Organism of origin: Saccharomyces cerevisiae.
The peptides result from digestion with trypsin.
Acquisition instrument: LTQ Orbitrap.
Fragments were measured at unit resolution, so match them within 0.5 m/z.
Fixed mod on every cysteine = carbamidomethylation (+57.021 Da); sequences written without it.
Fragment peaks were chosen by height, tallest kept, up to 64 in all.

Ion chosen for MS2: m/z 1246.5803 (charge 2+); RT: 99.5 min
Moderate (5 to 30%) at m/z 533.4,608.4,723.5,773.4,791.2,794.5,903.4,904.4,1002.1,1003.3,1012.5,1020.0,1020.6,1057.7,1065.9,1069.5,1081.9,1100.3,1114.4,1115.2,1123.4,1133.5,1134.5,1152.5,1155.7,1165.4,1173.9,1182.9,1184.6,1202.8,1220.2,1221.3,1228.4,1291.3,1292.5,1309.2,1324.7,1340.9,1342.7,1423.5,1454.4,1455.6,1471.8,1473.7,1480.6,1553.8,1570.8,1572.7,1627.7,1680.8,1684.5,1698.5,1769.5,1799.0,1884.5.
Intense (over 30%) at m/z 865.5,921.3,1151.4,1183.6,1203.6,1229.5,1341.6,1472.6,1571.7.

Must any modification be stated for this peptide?
Yes, this peptide has a heavy SILAC label on K24.

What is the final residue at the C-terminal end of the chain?
Lysine [K].

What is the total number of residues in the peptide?
Residues: 24.

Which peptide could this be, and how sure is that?
#1 VFDCGDNIVMSANGFAADGDALVK[+6.0201]	0.99

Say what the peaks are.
[(533.4, "y(5)-H2O+"), (608.4, "y(6)+"), (723.5, "y(7)+"), (791.2, "b(7)-NH3+"), (794.5, "y(8)+"), (865.5, "y(9)+"), (903.4, "b(8)-H2O+"), (904.4, "b(8)-NH3+"), (921.3, "b(8)+"), (1003.3, "b(9)-NH3+"), (1012.5, "y(10)+"), (1020.6, "b(9)+"), (1065.9, "y(21)++"), (1069.5, "y(11)+"), (1114.4, "y(22)-H2O++"), (1123.4, "a(10)+ or y(22)++"), (1133.5, "b(10)-H2O+"), (1134.5, "b(10)-NH3+"), (1151.4, "b(10)+"), (1152.5, "b(10)+ isotope"), (1165.4, "y(12)-H2O+"), (1183.6, "y(12)+"), (1184.6, "y(12)+ isotope"), (1291.3, "b(12)-H2O+"), (1324.7, "y(14)-NH3+"), (1341.6, "y(14)+"), (1342.7, "y(14)+ isotope"), (1423.5, "b(13)+"), (1454.4, "y(15)-H2O+"), (1455.6, "y(15)-NH3+"), (1472.6, "y(15)+"), (1473.7, "y(15)+ isotope"), (1480.6, "b(14)+"), (1553.8, "y(16)-H2O+"), (1571.7, "y(16)+"), (1572.7, "y(16)+ isotope"), (1627.7, "b(15)+"), (1680.8, "b(16)-H2O+"), (1698.5, "b(16)+"), (1769.5, "b(17)+"), (1799.0, "y(18)+"), (1884.5, "b(18)+")]

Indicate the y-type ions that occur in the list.
y6, y7, y8, y9, y10, y11, y12, y14, y15, y16, y18 and y21.

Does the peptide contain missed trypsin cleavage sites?
Count: 0.

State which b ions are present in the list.
b8, b9, b10, b13, b14, b15, b16, b17 and b18.

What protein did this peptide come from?
Proteasome subunit beta type-6 (PRE7, P23724), residues 62 to 85.